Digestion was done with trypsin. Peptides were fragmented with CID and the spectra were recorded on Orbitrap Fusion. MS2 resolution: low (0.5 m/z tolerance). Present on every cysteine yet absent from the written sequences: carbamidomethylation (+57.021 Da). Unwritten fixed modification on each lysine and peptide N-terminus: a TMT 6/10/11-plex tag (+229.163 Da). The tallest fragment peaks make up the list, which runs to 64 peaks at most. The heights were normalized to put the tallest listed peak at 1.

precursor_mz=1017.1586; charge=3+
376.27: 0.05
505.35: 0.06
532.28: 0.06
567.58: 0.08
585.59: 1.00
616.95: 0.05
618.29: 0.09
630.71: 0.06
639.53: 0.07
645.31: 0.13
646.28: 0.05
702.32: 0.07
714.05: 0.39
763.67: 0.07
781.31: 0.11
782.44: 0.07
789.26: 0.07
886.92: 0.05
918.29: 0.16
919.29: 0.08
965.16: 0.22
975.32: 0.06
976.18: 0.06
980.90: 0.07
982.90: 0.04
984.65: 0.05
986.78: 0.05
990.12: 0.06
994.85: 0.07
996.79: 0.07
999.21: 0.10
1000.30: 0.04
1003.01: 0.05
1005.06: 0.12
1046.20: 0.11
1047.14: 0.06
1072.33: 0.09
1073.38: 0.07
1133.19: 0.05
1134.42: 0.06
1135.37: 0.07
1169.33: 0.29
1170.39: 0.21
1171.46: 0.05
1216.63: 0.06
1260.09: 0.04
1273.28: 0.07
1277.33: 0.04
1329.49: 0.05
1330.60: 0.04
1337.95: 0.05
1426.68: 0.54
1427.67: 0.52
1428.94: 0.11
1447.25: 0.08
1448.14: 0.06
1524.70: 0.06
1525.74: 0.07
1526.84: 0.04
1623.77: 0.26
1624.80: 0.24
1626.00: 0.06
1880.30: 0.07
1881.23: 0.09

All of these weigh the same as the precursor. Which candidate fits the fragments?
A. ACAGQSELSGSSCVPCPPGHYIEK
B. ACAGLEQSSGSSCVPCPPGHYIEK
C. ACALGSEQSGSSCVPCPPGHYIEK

ACALGSEQSGSSCVPCPPGHYIEK, candidate C. Ion types: b and y; matched: 27 for A, 28 for B and 30 for C.

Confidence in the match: confident
Matched peaks: 376.27 y(1) | 505.35 y(2) | 532.28 b(3) | 585.59 y(8)++ or y(13)-H2O+++ | 618.29 y(3) | 645.31 b(4) | 646.28 b(4) isotope | 702.32 b(5) | 714.05 y(10)++ | 781.31 y(4) | 782.44 y(4) isotope | 789.26 b(6) | 886.92 y(13)++ | 918.29 y(5) or b(7) | 975.32 y(6) | 1046.20 b(8) | 1047.14 b(8) isotope | 1072.33 y(7) | 1073.38 y(7) isotope | 1169.33 y(8) | 1170.39 y(8) isotope | 1216.63 b(21)++ | 1273.28 b(22)++ | 1277.33 b(11) | 1329.49 y(9) | 1330.60 y(9) isotope | 1426.68 y(10) | 1427.67 y(10) isotope | 1524.70 b(13) | 1525.74 y(11) | 1526.84 y(11) isotope | 1623.77 b(14) | 1624.80 b(14) isotope